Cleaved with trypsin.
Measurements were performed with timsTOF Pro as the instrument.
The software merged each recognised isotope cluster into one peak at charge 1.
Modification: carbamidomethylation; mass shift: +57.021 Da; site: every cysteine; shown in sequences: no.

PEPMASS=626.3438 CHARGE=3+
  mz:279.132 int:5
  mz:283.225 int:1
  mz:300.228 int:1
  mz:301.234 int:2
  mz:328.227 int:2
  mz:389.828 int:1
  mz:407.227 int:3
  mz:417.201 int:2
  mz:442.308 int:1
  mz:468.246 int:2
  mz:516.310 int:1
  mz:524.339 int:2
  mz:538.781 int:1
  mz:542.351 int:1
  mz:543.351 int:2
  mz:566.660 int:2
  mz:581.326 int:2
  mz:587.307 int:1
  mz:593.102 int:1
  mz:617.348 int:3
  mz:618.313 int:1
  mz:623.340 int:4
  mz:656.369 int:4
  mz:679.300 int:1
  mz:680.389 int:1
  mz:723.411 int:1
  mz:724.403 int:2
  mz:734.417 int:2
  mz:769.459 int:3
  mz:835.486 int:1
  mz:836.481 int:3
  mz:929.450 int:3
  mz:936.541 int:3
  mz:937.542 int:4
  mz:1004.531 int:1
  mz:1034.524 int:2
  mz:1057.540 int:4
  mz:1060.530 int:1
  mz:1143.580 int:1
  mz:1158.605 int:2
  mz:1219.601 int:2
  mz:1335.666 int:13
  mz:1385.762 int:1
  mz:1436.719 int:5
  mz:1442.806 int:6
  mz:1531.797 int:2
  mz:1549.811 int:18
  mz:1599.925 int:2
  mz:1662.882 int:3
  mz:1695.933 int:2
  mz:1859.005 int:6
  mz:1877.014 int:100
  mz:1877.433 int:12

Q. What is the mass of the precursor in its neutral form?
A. 1876.010 Da, which is the difference m/z − 1.00728 multiplied by 3.

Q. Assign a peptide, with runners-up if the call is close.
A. K(+86.04)LLTPGFHYDVLKPY (90%)

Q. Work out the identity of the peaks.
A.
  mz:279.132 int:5 y2
  mz:283.225 int:1 ?
  mz:300.228 int:1 a2
  mz:301.234 int:2 ?
  mz:328.227 int:2 b2
  mz:389.828 int:1 ?
  mz:407.227 int:3 y3
  mz:417.201 int:2 ?
  mz:442.308 int:1 ?
  mz:468.246 int:2 ?
  mz:516.310 int:1 ?
  mz:524.339 int:2 b4-18
  mz:538.781 int:1 ?
  mz:542.351 int:1 b4
  mz:543.351 int:2 ?
  mz:566.660 int:2 ?
  mz:581.326 int:2 ?
  mz:587.307 int:1 ?
  mz:593.102 int:1 ?
  mz:617.348 int:3 ?
  mz:618.313 int:1 ?
  mz:623.340 int:4 ?
  mz:656.369 int:4 ?
  mz:679.300 int:1 ?
  mz:680.389 int:1 ?
  mz:723.411 int:1 ?
  mz:724.403 int:2 ?
  mz:734.417 int:2 y6
  mz:769.459 int:3 ?
  mz:835.486 int:1 ?
  mz:836.481 int:3 ?
  mz:929.450 int:3 ?
  mz:936.541 int:3 ?
  mz:937.542 int:4 ?
  mz:1004.531 int:1 ?
  mz:1034.524 int:2 y8
  mz:1057.540 int:4 ?
  mz:1060.530 int:1 ?
  mz:1143.580 int:1 ?
  mz:1158.605 int:2 ?
  mz:1219.601 int:2 ?
  mz:1335.666 int:13 y11
  mz:1385.762 int:1 ?
  mz:1436.719 int:5 y12
  mz:1442.806 int:6 ?
  mz:1531.797 int:2 y13-18
  mz:1549.811 int:18 y13
  mz:1599.925 int:2 ?
  mz:1662.882 int:3 y14
  mz:1695.933 int:2 b14
  mz:1859.005 int:6 ?
  mz:1877.014 int:100 precursor
  mz:1877.433 int:12 ?

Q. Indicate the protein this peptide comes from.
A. Cytochrome P450 4B1 (Cyp4b1, Q64462), residues 139 to 153.